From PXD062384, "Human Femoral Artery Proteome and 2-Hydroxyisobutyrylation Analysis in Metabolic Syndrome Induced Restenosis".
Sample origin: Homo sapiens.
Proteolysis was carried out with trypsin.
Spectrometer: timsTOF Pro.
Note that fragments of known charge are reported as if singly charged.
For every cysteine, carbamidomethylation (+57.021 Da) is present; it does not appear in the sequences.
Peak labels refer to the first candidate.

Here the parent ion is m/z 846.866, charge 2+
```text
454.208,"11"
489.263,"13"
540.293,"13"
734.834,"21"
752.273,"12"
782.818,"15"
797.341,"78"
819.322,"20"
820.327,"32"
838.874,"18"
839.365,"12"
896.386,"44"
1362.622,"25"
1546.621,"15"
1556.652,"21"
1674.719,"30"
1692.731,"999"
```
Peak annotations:
- 454.21: b4
- 489.26: y5
- 734.83: y13^2
- 819.32: b7
- 1546.62: b14
- 1692.73: precursor
Candidate: HSQTIDDPQCPSGTK with a sodium ion in place of a proton (+21.982 Da) (unlocalised)
Estimated confidence: 0.40
Precursor neutral mass: 1691.717 Da